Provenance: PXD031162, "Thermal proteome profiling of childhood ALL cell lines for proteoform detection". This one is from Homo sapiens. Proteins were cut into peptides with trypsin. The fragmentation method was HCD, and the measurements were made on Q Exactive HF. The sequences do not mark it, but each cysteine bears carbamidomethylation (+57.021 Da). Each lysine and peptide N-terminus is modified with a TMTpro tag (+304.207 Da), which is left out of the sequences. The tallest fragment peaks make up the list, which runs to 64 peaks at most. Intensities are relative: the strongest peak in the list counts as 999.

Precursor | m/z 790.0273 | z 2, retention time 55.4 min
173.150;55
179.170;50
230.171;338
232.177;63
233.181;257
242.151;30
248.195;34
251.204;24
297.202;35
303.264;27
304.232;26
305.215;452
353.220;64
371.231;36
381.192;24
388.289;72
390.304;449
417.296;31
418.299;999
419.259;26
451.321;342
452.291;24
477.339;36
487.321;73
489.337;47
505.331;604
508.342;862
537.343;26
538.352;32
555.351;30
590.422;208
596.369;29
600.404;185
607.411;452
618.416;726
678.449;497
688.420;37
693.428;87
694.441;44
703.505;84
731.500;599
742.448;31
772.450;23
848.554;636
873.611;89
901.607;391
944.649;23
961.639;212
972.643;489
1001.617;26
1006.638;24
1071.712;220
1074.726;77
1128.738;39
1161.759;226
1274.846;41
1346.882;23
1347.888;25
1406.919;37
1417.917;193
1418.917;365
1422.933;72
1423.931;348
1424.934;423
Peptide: ISLIGLAVGK, 0.99
Mods: only the fixed ones
Calculated mass: 1578.0366 Da
Precursor mass error: +2.2 ppm
Intensity explained: 74%
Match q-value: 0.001
From protein: Importin-5 (IPO5, O00410)
Residues: 561-570
Cleavage: one end was not made by the enzyme
Fragment assignments:
173.150;55 [?]
179.170;50 [?]
230.171;338 [?]
232.177;63 [?]
233.181;257 [?]
242.151;30 [int. GLA]
248.195;34 [?]
251.204;24 [?]
297.202;35 [?]
303.264;27 [?]
304.232;26 [?]
305.215;452 [cleaved tag]
353.220;64 [?]
371.231;36 [int. SLIG]
381.192;24 [?]
388.289;72 [?]
390.304;449 [a1]
417.296;31 [?]
418.299;999 [b1]
419.259;26 [?]
451.321;342 [y1]
452.291;24 [?]
477.339;36 [a2]
487.321;73 [b2-H2O]
489.337;47 [?]
505.331;604 [b2]
508.342;862 [y2]
537.343;26 [?]
538.352;32 [?]
555.351;30 [?]
590.422;208 [a3]
596.369;29 [?]
600.404;185 [b3-H2O]
607.411;452 [y3]
618.416;726 [b3]
678.449;497 [y4]
688.420;37 [?]
693.428;87 [?]
694.441;44 [?]
703.505;84 [a4]
731.500;599 [b4]
742.448;31 [?]
772.450;23 [?]
848.554;636 [y6]
873.611;89 [a6]
901.607;391 [b6]
944.649;23 [a7]
961.639;212 [y7]
972.643;489 [b7]
1001.617;26 [?]
1006.638;24 [?]
1071.712;220 [b8]
1074.726;77 [y8]
1128.738;39 [b9]
1161.759;226 [y9]
1274.846;41 [?]
1346.882;23 [?]
1347.888;25 [?]
1406.919;37 [?]
1417.917;193 [?]
1418.917;365 [?]
1422.933;72 [?]
1423.931;348 [?]
1424.934;423 [?]